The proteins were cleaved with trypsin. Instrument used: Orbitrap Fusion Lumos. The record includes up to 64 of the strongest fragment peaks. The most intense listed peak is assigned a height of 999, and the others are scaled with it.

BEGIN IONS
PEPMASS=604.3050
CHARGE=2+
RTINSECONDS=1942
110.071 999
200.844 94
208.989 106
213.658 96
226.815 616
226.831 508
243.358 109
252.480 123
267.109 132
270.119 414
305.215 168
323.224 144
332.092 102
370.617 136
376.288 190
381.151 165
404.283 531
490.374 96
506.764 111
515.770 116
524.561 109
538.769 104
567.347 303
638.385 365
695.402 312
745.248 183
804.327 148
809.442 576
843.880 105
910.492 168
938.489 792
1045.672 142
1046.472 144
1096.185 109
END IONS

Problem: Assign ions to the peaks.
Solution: Imm-H 110.071; int(EH) 267.109; y2 270.119; intact tag 305.215; a1 376.288; y3-H2O 381.151; b1 404.283; b2 567.347; b3 638.385; b4 695.402; y7 804.327; b5 809.442; a6 910.492; b6 938.489

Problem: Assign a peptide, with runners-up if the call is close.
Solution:
#1 [TMTpro]-VYAGNEHN (very high)

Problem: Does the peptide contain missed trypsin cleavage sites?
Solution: Missed cleavages: none.

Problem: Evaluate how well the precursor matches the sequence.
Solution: By calculation the m/z is 604.3050, which means an error of 0.0 ppm.

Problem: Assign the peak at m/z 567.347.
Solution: m/z 567.347 is assigned as b2, that is, the first 2 residues (VY), charge 1+.